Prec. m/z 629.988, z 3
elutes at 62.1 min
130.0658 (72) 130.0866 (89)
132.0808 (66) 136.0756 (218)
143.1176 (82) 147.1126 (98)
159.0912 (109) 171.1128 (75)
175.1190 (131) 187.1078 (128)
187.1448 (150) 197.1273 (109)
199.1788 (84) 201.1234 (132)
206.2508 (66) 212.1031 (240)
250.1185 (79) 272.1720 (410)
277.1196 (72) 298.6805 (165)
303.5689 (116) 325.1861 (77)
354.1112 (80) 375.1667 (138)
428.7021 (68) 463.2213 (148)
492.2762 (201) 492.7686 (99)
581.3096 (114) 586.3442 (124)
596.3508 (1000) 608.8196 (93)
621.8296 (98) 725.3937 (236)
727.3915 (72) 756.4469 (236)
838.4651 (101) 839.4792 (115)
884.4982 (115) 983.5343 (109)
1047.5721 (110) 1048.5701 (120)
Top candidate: VSFEVSDASQLEPVQPR [good, 90%]
Formula: C82H130N22O29
Calculated mass: 1886.9374 Da
Matched intensity: 37%
Backbone bonds with an ion: 6 of 16
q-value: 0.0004
Protein: ATP-dependent 6-phosphofructokinase (PFKP, E1BCW3)
Species: Bos taurus
Residues whose order the peaks leave open: V1-S2, F3-E4, V5-L11, P13-Q15
Assignments: 175.1190: y_1, 272.1720: y_2, 596.3508: y_5, 298.6805: y_5 2+, 725.3937: y_6, 187.1078: b_2, 463.2213: b_4, 325.1861: internal PVQ

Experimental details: The sample was sourced from Bos taurus. Conditions of this sample: strain: German Holstein; material: kidney cortex and medulla; medium: total mixed ration, 15% crude protein. Digestion protease: trypsin. Instrument = Q Exactive HF.